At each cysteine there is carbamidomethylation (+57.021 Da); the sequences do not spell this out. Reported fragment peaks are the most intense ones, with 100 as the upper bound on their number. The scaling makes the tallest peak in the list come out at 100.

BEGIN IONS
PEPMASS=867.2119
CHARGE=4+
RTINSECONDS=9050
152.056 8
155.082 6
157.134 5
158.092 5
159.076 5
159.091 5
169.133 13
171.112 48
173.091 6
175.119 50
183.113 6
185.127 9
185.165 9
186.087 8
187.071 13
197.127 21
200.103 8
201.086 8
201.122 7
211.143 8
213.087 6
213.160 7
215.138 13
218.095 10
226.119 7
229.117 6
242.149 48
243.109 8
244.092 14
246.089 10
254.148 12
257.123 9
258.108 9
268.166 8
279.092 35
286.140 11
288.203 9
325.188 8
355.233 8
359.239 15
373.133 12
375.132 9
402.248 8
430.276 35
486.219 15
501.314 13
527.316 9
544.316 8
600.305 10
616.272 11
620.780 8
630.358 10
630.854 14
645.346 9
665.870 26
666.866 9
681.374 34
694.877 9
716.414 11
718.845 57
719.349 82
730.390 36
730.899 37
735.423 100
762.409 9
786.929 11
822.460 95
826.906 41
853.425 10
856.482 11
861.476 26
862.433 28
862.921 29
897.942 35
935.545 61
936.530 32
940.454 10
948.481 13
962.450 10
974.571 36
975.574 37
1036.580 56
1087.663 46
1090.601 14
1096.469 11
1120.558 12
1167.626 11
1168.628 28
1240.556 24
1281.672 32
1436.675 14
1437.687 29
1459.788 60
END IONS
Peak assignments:
m/z 175.119: y1 +R
m/z 288.203: y2 +L
m/z 359.239: y3 +A
m/z 430.276: y4 +A
m/z 501.314: y5 +A
m/z 735.423: y7 +PH
m/z 822.460: y8 +S
m/z 935.545: y9 +L
m/z 1036.580: y10 +T
m/z 1167.626: y11 +M
m/z 1281.672: y12 +N
m/z 826.906: y16++
m/z 862.433: y17++ +A
m/z 897.942: y18++ +A
m/z 171.112: b2 +AV
m/z 242.149: b3 +A
m/z 355.233: b4 +L
m/z 974.571: b10
m/z 1087.663: b11 +L
m/z 630.358: b13++ +GD
m/z 665.870: b14++ +A
m/z 1459.788: b15 +E
m/z 730.390: b15++
m/z 786.929: b16++ +I
m/z 158.092: y1-NH3
m/z 853.425: y17-H2O++
m/z 157.134: internal-AL-CO
m/z 159.076: internal-DA-CO
m/z 173.091: internal-AE-CO
m/z 183.113: internal-LS-H2O
m/z 185.127: internal-AL
m/z 185.165: internal-IV-CO
m/z 186.087: internal-GQ
m/z 187.071: internal-DA
m/z 197.127: internal-TL-H2O
m/z 200.103: internal-AQ
m/z 201.086: internal-AE
m/z 201.122: internal-LS
m/z 213.160: internal-IV
m/z 215.138: internal-TL
m/z 218.095: internal-NM-CO
m/z 243.109: internal-GGQ
m/z 244.092: internal-EN
m/z 246.089: internal-NM
m/z 257.123: internal-GAQ
m/z 258.108: internal-QE
m/z 286.140: internal-LGD
m/z 373.133: internal-GDAE
m/z 375.132: internal-ENM
m/z 975.574: b10 13C
Peptide matches:
1) AVALGAQHILLGDAEIVAAGGQENMTLSPHAAALR	confident
PTMs: none | Formula: C150H249N45O47S | Calculated mass: 3464.8198 Da | Precursor mass error: -0.4 ppm | Cleavages seen: 23 of 34 | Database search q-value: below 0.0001 | Species: Ruegeria pomeroyi | Observed mass: 3464.818 Da

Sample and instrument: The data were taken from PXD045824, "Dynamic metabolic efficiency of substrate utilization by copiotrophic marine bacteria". Organisms in this study: Alteromonas macleodii and Ruegeria pomeroyi DSS-3. Two copiotrophic marine bacteria, Ruegeria pomeroyi DSS-3 and Alteromonas macleodii MIT1002, were grown in batch culture on glucose, acetate, or both at equal carbon equivalents. Growth, uptake, respiration and gene and protein expression were followed through the growth cycle to understand determinants of bacterial growth and carbon use efficiency. Proteomes of biological triplicates were measured by label-free LC-MS/MS. Sample details: strain: DSS-3; material: cells; medium: glucose + acetate. Proteins were subjected to digestion with trypsin. The instrument used was Orbitrap Fusion.